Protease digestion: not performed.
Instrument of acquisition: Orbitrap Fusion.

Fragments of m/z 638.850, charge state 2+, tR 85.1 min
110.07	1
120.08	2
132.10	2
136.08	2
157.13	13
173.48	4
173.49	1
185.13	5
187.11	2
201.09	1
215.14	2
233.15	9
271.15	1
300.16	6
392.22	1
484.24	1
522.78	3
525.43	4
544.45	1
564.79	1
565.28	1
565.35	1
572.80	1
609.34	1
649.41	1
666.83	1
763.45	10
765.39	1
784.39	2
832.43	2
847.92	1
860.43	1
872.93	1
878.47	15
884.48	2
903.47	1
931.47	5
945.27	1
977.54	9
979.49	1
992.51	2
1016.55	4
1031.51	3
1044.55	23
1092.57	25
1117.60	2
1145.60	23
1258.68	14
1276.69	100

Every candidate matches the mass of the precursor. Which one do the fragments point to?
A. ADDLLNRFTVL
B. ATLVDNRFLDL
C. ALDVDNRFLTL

Choose C, ALDVDNRFLTL. Matched b and y fragment ions: 2 for A, 2 for B and 14 for C.

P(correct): 99%
Fragment assignments:
* 1276.69 = precursor
* 1092.57 = y9
* 1044.55 = b9
* 1145.60 = b10
* 878.47 = y7
* 157.13 = a2
* 763.45 = y6
* 233.15 = y2
* 977.54 = y8
* 300.16 = b3
* 185.13 = b2
* 931.47 = b8
* 1016.55 = a9
* 522.78 = b9(2+)
* 1117.60 = a10
* 132.10 = y1
* 120.08 = imm(F)
* 784.39 = b7
* 215.14 = y2-H2O
* 903.47 = a8
* 271.15 = internal NR
* 649.41 = y5
* 564.79 = b10-NH3(2+)